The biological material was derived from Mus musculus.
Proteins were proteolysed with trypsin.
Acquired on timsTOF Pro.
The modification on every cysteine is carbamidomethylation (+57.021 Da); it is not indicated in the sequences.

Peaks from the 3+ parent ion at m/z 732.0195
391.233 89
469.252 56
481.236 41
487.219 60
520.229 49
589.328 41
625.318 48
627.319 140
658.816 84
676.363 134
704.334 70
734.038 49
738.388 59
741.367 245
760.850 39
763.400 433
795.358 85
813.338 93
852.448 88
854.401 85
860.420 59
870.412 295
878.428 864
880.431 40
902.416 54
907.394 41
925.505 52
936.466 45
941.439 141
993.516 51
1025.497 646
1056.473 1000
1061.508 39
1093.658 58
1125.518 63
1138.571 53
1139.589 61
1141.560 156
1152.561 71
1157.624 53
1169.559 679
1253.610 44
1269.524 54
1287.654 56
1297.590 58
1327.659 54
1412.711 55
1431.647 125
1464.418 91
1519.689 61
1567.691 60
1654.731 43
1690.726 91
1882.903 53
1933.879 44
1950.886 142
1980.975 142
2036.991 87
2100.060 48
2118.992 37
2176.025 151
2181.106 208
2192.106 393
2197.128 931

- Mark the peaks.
  1056.473 = b10, 878.428 = y8, 1169.559 = b11, 1025.497 = y9, 763.400 = y7, 870.412 = b8, 741.367 = b7, 1141.560 = a11, 1950.886 = b18, 941.439 = b9, 627.319 = b6, 676.363 = y6, 1431.647 = b13, 1690.726 = b16, 391.233 = y3, 854.401 = y16-H2O++, 658.816 = b12++, 860.420 = y8-H2O, 469.252 = b4, 902.416 = b17++, 1138.571 = y10, 520.229 = b10-NH3++, 1253.610 = y11, 1933.879 = b18-NH3

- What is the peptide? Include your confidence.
  SRPQTGNEADLFDSGDIFPK (0.99)

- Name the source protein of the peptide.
  WASH complex subunit 2 (Washc2, Q6PGL7), residues 1114 to 1133.

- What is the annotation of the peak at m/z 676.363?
  m/z 676.363, ion y6, the last 6 residues (GDIFPK), charge 1+.

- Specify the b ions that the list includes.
  b4, b6, b7, b8, b9, b10, b11, b12, b13, b16, b17 and b18.